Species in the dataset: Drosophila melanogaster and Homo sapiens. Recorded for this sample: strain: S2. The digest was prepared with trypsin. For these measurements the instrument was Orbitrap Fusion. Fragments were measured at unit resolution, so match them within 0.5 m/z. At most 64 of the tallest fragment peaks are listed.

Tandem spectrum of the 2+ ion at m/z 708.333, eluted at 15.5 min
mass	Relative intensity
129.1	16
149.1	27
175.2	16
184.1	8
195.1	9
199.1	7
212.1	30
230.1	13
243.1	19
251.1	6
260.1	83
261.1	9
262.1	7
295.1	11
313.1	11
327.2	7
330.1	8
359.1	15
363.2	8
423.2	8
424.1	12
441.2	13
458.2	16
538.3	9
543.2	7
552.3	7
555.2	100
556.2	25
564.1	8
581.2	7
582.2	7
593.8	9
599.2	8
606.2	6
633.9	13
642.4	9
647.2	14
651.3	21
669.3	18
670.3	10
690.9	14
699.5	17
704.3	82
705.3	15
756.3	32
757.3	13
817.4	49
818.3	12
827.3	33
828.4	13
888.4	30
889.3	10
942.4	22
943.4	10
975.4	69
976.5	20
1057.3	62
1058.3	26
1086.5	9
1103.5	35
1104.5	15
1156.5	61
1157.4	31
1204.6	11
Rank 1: MQVDDASNPPSVR
Conf.: 0.99
Elemental formula: C57H94N18O22S; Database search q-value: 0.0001; Source protein: E3 ubiquitin-protein ligase RING1 (Sce, Q9VB08); Residues: 253-265; Organism: Drosophila melanogaster; Precursor neutral mass: 1414.651 Da
Explained peaks:
ion	m/z
y1	175.2
b2-17	243.1
b2	260.1
b3	359.1
y4-17	441.2
y4	458.2
y5-17	538.3
y5	555.2
y5+i	556.2
y12-18^2	633.9
y6-18	651.3
y6	669.3
y6+i	670.3
precursor-18^2	699.5
y7	756.3
y7+i	757.3
y8	827.3
y8+i	828.4
y9	942.4
y9+i	943.4
y10	1057.3
y10+i	1058.3
y11	1156.5
y11+i	1157.4